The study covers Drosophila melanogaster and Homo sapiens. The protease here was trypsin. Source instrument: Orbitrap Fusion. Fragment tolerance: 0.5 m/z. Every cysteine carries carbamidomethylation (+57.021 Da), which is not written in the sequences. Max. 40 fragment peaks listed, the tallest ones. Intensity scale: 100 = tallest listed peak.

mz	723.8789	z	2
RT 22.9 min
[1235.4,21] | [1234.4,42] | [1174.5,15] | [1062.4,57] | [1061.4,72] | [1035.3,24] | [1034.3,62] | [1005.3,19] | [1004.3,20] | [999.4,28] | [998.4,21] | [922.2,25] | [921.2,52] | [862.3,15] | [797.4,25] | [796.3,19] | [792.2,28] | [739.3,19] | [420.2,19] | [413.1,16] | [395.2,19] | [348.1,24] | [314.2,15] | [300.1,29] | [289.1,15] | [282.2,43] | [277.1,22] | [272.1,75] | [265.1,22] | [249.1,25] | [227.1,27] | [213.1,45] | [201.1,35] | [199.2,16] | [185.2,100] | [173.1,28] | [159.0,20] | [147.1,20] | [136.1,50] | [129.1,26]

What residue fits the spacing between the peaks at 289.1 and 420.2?
The match is methionine (M): gap 131.1, residue mass 131.0.

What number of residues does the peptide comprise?
Residue count: 13.

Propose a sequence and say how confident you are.
VISILEEQDMAAK
Confidence in the match: 99%

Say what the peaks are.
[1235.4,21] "y11 isotope" | [1234.4,42] "y11" | [1174.5,15] "n/a" | [1062.4,57] "n/a" | [1061.4,72] "n/a" | [1035.3,24] "y9 isotope" | [1034.3,62] "y9" | [1005.3,19] "n/a" | [1004.3,20] "n/a" | [999.4,28] "n/a" | [998.4,21] "n/a" | [922.2,25] "y8 isotope" | [921.2,52] "y8" | [862.3,15] "n/a" | [797.4,25] "n/a" | [796.3,19] "n/a" | [792.2,28] "y7" | [739.3,19] "n/a" | [420.2,19] "y4" | [413.1,16] "b4" | [395.2,19] "b4-H2O" | [348.1,24] "n/a" | [314.2,15] "n/a" | [300.1,29] "b3" | [289.1,15] "y3" | [282.2,43] "b3-H2O" | [277.1,22] "n/a" | [272.1,75] "a3" | [265.1,22] "n/a" | [249.1,25] "n/a" | [227.1,27] "n/a" | [213.1,45] "b2" | [201.1,35] "n/a" | [199.2,16] "n/a" | [185.2,100] "a2" | [173.1,28] "n/a" | [159.0,20] "n/a" | [147.1,20] "y1" | [136.1,50] "n/a" | [129.1,26] "n/a"